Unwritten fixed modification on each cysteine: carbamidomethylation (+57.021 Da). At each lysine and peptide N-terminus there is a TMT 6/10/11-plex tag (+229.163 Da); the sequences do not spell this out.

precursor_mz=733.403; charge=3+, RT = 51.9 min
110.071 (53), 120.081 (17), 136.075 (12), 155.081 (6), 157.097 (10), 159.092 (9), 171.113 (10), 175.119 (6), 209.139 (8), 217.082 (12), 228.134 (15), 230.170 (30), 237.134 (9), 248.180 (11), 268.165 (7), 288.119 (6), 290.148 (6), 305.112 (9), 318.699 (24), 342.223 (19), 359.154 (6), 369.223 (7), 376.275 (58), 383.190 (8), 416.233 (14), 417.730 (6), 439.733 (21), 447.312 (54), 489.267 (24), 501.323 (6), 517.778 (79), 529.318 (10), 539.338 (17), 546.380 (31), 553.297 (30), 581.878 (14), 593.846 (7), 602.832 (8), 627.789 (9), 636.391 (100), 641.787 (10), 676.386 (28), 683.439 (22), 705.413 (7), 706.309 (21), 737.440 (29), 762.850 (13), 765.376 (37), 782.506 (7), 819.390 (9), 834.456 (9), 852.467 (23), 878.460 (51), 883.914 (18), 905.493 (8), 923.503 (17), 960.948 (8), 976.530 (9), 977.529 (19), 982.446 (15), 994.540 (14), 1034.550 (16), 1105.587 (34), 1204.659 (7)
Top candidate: YEGWIVGAVAADTPYK
Assignment confidence: 0.99
Modifications: only the fixed ones | Molecular formula: C98[13C]8H158N20[15N]2O28 | Share of listed intensity explained: 49% | Cleavages seen: 12 of 15 | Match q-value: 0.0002 | Neutral mass: 2197.187 Da | Residues whose order the peaks leave open: Y1-W4
Peak assignments:
110.071 53 n/a
120.081 17 n/a
136.075 12 Imm-Y
155.081 6 n/a
157.097 10 int VG
159.092 9 Imm-W
171.113 10 int AV
175.119 6 n/a
209.139 8 n/a
217.082 12 int DT
228.134 15 int VGA
230.170 30 cleaved tag
237.134 9 n/a
248.180 11 n/a
268.165 7 n/a
288.119 6 int ADT
290.148 6 n/a
305.112 9 n/a
318.699 24 y3(2+)
342.223 19 n/a
359.154 6 int AADT
369.223 7 y4(2+)
376.275 58 y1
383.190 8 n/a
416.233 14 n/a
417.730 6 y5-18(2+)
439.733 21 n/a
447.312 54 n/a
489.267 24 n/a
501.323 6 n/a
517.778 79 n/a
529.318 10 n/a
539.338 17 y2
546.380 31 n/a
553.297 30 n/a
581.878 14 n/a
593.846 7 n/a
602.832 8 n/a
627.789 9 n/a
636.391 100 y3
641.787 10 n/a
676.386 28 n/a
683.439 22 n/a
705.413 7 n/a
706.309 21 n/a
737.440 29 y4
762.850 13 n/a
765.376 37 b4
782.506 7 n/a
819.390 9 n/a
834.456 9 y5-18
852.467 23 y5
878.460 51 b5
883.914 18 n/a
905.493 8 y6-18
923.503 17 y6
960.948 8 n/a
976.530 9 y7-18
977.529 19 b6
982.446 15 n/a
994.540 14 y7
1034.550 16 b7
1105.587 34 b8
1204.659 7 b9

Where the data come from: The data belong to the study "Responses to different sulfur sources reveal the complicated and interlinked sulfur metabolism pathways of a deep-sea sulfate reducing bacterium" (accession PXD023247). In terms of species, the sample is from Oceanidesulfovibrio marinus. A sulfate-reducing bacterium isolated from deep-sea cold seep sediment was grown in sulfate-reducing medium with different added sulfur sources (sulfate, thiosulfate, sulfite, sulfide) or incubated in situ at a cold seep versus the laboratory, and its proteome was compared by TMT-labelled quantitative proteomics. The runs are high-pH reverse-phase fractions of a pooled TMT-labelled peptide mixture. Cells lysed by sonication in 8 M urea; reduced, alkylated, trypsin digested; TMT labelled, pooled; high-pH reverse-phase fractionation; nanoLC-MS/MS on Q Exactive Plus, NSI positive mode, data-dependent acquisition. The sample: run type: fraction series; strain: CS1; material: cells. Proteolysis: trypsin. For these measurements the instrument was Q Exactive Plus and fragmentation was done by HCD.